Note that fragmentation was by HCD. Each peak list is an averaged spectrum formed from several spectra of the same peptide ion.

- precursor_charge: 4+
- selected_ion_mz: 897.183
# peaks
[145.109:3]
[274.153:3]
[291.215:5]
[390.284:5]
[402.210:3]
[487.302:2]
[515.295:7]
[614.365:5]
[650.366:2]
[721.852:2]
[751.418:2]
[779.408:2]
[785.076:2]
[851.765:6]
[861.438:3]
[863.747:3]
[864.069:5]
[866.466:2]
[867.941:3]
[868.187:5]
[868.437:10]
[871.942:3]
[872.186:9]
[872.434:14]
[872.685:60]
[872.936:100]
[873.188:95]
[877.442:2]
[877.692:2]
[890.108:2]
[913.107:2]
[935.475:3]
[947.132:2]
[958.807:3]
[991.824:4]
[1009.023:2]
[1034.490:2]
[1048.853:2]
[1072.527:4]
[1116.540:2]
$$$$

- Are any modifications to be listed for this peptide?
  Modified: yes (an iTRAQ 4-plex tag on the N-terminus, phosphorylation on S7, an iTRAQ 4-plex tag on K11, an iTRAQ 4-plex tag on K19 and an iTRAQ 4-plex tag on K25).

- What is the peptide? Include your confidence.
  (+144.10)-EAGIVHS(+79.97)DAEK(+144.10)EQEEEEQK(+144.10)QEMEVK(+144.10) - firm

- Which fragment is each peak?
  intact tag (145.109), b1 (274.153), y1 (291.215), y2 (390.284), b3 (402.210), a4 (487.302), b4 (515.295), b5 (614.365), y4 (650.366), b6 (751.418), y5 (779.408), y15 3+ (785.076), y17 3+ (851.765), precursor-H3PO4 4+ (872.685), precursor-H3PO4 4+ iso1 (872.936), precursor-H3PO4 4+ iso2 (873.188), y18 3+ (890.108), b8-H3PO4 (935.475)

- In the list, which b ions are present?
  b1, b3, b4, b5 and b6.

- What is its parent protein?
  Pinin (Pnn, O35691), residues 340 to 364.

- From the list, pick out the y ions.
  y1, y2, y4, y5, y15, y17 and y18.

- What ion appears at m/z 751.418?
  At m/z 751.418: b6, corresponding to the first 6 residues (EAGIVH), charge 1+.